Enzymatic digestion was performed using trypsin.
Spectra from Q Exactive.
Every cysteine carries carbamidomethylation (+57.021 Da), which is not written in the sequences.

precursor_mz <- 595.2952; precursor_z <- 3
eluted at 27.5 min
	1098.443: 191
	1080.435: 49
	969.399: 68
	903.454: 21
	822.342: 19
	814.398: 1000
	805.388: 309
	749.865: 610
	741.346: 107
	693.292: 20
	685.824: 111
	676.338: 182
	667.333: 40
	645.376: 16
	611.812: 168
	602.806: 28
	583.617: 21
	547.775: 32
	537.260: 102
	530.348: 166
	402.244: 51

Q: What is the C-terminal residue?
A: Lysine [K].

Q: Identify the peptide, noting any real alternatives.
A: GVEFEYREEDLRNK - 0.99

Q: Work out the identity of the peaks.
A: 530.348 is y4; 602.806 is y9-H2O^2+; 611.812 is y9^2+; 645.376 is y5; 667.333 is y10-H2O^2+; 676.338 is y10^2+; 741.346 is y11-NH3^2+; 749.865 is y11^2+; 805.388 is y12-H2O^2+; 814.398 is y12^2+; 903.454 is y7

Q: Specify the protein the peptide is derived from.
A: Glutathione S-transferase U19 (GSTU19, Q9ZRW8), residues 27 to 40.